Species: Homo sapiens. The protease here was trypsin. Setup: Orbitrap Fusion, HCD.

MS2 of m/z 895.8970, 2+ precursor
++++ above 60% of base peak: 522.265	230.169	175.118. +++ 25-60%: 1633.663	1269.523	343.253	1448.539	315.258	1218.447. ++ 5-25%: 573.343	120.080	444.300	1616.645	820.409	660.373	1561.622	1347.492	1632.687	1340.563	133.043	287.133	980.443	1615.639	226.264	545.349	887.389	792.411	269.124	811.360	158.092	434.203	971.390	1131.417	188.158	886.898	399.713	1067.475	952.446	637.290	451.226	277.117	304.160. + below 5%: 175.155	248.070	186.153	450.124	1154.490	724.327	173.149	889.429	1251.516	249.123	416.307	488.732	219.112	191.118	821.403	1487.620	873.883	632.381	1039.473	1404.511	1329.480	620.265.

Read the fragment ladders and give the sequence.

Precursor m/z 895.8970 at 2+ works out to 1789.779 Da neutral mass.

Reading from the C-terminal end, the y series starts at water plus a proton (19.018):
y1 175.118: +156.100 = R
y2 304.160: +129.042 = E
y3 451.226: +147.066 = F
y4 522.265: +71.039 = A
y5 637.290: +115.025 = D
y6 724.327: +87.037 = S
y7 811.360: +87.033 = S
y8 971.390: +160.030 = C(+57.02)
y9 1131.417: +160.027 = C(+57.02)
y10 1218.447: +87.030 = S
y11 1347.492: +129.045 = E
y12 1448.539: +101.047 = T
Last y ion to MH+: 342.25 = L/I with the terminal +229.16

Starting from a proton (1.007), the b series reads from the N-terminus:
b1 343.253: +342.246 = L/I with the terminal +229.16
b2 444.300: +101.047 = T
b3 573.343: +129.043 = E
b4 660.373: +87.030 = S
b5 820.409: +160.036 = C(+57.02)
b6 980.443: +160.034 = C(+57.02)
b7 1067.475: +87.032 = S
b8 1154.490: +87.015 = S
b9 1269.523: +115.033 = D
b10 1340.563: +71.040 = A
b11 1487.620: +147.057 = F
Last b ion to whole peptide (MH+, less water): 285.16 = possibly E + R, or V + W

The peptide that matches is (tmt)-LTESC(cam)C(cam)SSDAFER, with a calculated mass of 1789.781 Da. Note that the steps do not separate L from I.

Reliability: firm
Annotated peaks: immonium F at 120.080 | immonium C(cam) at 133.043 | y1-NH3 at 158.092 | y1 at 175.118 | int(AF-CO) at 191.118 | int(AF) at 219.112 | tag ion at 230.169 | int(SC(cam)) at 248.070 | int(FE-CO) at 249.123 | int(FE) at 277.117 | y2-NH3 at 287.133 | y2 at 304.160 | a1 at 315.258 | b1 at 343.253 | a2 at 416.307 | y3-NH3 at 434.203 | b2 at 444.300 | int(C(cam)SSD) at 450.124 | y3 at 451.226 | y4 at 522.265 | a3 at 545.349 | b3 at 573.343 | y5-NH3 at 620.265 | a4 at 632.381 | y5 at 637.290 | b4 at 660.373 | y6 at 724.327 | a5 at 792.411 | y7 at 811.360 | b5 at 820.409 | p-H2O 2+ at 886.898 | p-NH3 2+ at 887.389 | a6 at 952.446 | y8 at 971.390 | b6 at 980.443 | a7 at 1039.473 | b7 at 1067.475 | y9 at 1131.417 | b8 at 1154.490 | y10 at 1218.447 | b9-H2O at 1251.516 | b9 at 1269.523 | y11-H2O at 1329.480 | b10 at 1340.563 | y11 at 1347.492 | y12 at 1448.539 | b11 at 1487.620